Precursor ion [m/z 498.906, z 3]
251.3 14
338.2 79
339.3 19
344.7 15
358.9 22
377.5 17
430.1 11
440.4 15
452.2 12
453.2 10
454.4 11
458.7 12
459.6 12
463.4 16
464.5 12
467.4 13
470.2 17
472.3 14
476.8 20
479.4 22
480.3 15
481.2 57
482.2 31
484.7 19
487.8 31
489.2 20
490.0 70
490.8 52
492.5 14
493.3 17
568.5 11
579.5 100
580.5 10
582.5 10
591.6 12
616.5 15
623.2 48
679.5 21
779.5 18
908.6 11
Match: HLVQTHYYN(deam)YR (prob. 98%)
Formula: C69H95N19O19 | Bonds covered: 6 of 10 | Protein's organism: Homo sapiens | Observed mass: 1493.696 Da | Residues whose order the peaks leave open: V3-T5, Y8-N9, Y10-R11
Fragment annotation: 251.3 b2+, 338.2 y2+, 358.9 b6++, 440.4 b7++, 458.7 y6++, 493.3 prec-H2O+++, 579.5 b5+ or b9++, 616.5 y4+, 623.2 y9++, 679.5 y10++, 779.5 y5+

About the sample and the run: Material from Homo sapiens was analysed. Peptides were generated by digestion with trypsin. Data were collected with CID fragmentation on LTQ Orbitrap Velos. Fragments were measured at unit resolution, so match them within 0.5 m/z.